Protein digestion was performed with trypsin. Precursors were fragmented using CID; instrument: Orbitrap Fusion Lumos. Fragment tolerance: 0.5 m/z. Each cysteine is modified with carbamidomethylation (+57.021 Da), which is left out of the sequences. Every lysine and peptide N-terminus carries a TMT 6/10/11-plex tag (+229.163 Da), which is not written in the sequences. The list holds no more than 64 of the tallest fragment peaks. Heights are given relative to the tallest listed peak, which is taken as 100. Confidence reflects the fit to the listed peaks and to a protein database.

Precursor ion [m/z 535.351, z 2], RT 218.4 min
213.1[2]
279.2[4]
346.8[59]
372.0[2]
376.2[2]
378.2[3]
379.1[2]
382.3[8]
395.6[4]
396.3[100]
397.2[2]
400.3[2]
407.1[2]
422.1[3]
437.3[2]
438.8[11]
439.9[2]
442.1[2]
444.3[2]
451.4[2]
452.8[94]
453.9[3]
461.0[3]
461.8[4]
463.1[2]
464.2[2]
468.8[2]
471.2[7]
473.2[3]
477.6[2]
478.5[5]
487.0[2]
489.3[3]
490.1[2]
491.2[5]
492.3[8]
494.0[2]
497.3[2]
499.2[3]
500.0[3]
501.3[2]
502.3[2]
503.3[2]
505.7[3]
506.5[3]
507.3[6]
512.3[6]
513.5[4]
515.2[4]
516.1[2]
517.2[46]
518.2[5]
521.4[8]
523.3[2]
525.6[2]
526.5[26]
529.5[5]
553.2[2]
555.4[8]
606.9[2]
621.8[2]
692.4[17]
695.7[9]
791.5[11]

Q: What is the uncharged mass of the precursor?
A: First m/z − 1.00728, then × 2: 1068.687 Da.

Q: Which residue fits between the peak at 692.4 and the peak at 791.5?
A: For a gap of 99.1, the match is valine (V), with residue mass 99.1.

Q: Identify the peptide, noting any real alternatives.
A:
1) VLLHVLF | probable

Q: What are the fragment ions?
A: b5(2+) at 396.3; b6(2+) at 452.8; b4(2+) at 346.8; prec-H2O(2+) at 526.5; b4 at 692.4; b5 at 791.5; b3 at 555.4; y4 at 515.2; y2 at 279.2; y3 at 378.2

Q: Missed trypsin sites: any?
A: Zero missed sites.

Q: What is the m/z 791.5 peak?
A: m/z 791.5 is due to b5, that is, the first 5 residues (VLLHV), charge 1+.